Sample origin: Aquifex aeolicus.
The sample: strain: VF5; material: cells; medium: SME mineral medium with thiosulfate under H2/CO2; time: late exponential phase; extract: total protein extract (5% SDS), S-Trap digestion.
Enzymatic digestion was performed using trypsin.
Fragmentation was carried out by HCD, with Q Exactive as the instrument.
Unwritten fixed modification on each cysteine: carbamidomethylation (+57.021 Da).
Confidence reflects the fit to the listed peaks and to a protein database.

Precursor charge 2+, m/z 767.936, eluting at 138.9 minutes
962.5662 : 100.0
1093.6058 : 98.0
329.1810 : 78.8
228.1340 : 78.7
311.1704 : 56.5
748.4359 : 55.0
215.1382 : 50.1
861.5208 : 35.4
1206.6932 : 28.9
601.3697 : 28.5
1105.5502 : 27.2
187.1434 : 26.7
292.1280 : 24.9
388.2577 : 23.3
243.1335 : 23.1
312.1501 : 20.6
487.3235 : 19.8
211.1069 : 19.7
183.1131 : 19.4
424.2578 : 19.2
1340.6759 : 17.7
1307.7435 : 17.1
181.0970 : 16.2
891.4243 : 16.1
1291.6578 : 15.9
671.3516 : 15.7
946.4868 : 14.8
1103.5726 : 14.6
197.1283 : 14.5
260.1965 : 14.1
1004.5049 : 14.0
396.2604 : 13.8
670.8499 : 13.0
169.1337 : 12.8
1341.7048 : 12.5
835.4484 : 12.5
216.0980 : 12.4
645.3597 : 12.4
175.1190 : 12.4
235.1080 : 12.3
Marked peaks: int. TL-CO (187.1434) | int. TL-H2O (197.1283) | b2-NH3 (211.1069) | int. TL (215.1382) | int. NT (216.0980) | b2 (228.1340) | y2 (260.1965) | b3-H2O (311.1704) | b3 (329.1810) | y3 (388.2577) | b4-H2O (424.2578) | y4 (487.3235) | y5 (601.3697) | y6 (748.4359) | y7 (861.5208) | y8 (962.5662) | y9 (1093.6058) | y10 (1206.6932) | y11 (1307.7435)
Sequences that fit:
- LNTLMTLFNVQIK - confident, 99%
Mods: none
Formula: C70H119N17O19S
Theoretical neutral mass: 1533.8589 Da
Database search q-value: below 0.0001
Protein: Protein translocase subunit SecA (secA, O67718)
Protein positions: 909-921
Species: Aquifex aeolicus
Precursor neutral mass: 1533.857 Da
Order taken from the database: L1-N2, I12-K13